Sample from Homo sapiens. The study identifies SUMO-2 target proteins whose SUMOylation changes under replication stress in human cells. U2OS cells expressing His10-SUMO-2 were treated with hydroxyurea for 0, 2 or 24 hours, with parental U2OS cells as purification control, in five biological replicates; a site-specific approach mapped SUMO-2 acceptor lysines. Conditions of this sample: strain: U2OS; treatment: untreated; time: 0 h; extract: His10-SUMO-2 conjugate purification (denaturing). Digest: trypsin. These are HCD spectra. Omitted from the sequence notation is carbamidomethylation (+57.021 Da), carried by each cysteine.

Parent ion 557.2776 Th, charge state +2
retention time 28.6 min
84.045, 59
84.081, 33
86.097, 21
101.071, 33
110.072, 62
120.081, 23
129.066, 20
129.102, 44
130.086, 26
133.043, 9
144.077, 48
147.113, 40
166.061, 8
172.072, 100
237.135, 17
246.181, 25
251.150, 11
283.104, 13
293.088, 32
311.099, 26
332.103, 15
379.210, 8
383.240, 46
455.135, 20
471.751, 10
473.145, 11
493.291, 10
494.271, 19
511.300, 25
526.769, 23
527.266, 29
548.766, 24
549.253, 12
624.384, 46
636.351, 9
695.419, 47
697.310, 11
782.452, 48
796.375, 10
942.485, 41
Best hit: [Carbamyl]-QCSALQHVK (almost certain, 99%)
PTMs: carbamylation on the N-terminus | Calculated mass: 1112.5397 Da | Mass error: +0.9 ppm | Explained intensity: 77% | From protein: MORC family CW-type zinc finger protein 3 (MORC3, Q14149) | Taxon: Homo sapiens | Observed mass: 1112.541 Da | Order not shown by the fragments: none
Annotation:
147.113,y1
246.181,y2
383.240,y3
511.300,y4
624.384,y5
695.419,y6
782.452,y7
942.485,y8
172.072,b1
332.103,b2
129.102,y1-H2O
130.086,y1-NH3
493.291,y4-H2O
494.271,y4-NH3
473.145,b4-NH3
144.077,a1
548.766,p-NH3²⁺
237.135,HV internal
379.210,LQH internal
84.045,imm(Q-NH3)
84.081,imm(K-NH3)
86.097,imm(L/I)
101.071,imm(Q)
110.072,imm(H)
133.043,imm(C(cam))